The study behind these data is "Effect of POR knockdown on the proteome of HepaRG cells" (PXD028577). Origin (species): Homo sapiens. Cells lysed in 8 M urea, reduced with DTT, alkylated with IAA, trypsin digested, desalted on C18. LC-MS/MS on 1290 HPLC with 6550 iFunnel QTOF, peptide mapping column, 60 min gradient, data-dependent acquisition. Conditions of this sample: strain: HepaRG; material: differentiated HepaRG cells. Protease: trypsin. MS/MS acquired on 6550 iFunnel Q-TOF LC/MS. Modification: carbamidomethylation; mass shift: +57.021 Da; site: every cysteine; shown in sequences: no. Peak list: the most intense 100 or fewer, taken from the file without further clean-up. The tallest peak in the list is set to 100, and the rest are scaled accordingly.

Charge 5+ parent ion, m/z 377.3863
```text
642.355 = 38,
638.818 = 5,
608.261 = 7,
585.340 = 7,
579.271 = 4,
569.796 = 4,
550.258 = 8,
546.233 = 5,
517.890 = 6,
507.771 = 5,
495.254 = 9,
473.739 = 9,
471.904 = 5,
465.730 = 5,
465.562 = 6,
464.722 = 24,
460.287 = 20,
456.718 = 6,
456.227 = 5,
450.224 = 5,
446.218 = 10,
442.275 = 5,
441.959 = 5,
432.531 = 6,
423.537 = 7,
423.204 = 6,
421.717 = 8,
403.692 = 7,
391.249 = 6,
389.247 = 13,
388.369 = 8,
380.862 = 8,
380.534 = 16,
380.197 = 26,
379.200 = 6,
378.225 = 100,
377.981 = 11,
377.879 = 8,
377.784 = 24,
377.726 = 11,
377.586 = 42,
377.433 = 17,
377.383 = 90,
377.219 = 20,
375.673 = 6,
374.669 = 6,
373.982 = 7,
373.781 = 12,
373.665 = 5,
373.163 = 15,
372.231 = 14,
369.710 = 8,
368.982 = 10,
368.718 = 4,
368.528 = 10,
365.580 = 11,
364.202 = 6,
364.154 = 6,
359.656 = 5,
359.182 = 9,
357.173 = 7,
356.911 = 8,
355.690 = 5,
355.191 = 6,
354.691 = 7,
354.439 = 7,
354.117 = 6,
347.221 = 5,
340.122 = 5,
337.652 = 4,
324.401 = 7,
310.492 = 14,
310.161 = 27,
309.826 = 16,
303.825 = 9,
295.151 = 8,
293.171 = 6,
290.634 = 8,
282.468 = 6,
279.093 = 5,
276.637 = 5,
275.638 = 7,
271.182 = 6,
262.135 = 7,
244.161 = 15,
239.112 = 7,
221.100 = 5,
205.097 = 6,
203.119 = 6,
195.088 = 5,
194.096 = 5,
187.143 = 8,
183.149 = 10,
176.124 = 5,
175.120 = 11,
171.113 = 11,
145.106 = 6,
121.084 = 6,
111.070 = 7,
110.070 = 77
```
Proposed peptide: THMTHHPISDHEATLR, 0.99
Theoretical neutral mass: 1881.8904 Da | Precursor error: +2.5 ppm | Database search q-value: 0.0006 | Stretches of unproven order: M3-H5, P7-I8, S9-D10, H11-E12, T14-L15
Explained peaks: precursor^5 = 377.383 | H immonium = 110.070 | precursor^5 isotope = 377.586 | y10+++ = 380.197 | y8++ = 464.722 | precursor^5 2nd isotope = 377.784 | y4+ = 460.287 | y10+++ isotope = 380.534 | b6++ = 373.163 | y3-NH3+ = 372.231 | y3+ = 389.247 | precursor-H2O^5 = 373.781 | precursor^5 3rd isotope = 377.981 | y1+ = 175.120 | internal PISDH = 550.258 | y15^5 = 357.173 | y6-H2O++ = 354.691 | precursor-NH3^5 = 373.982 | b5+ = 608.261 | b2+ = 239.112 | y2-NH3+ = 271.182 | y6-H2O++ isotope = 355.191 | b6-H2O++ = 364.154 | b2-H2O+ = 221.100 | internal SDH = 340.122 | y4-H2O+ = 442.275 | b6++ isotope = 373.665 | y6-H2O++ 2nd isotope = 355.690 | b10++ = 579.271 | y10++ = 569.796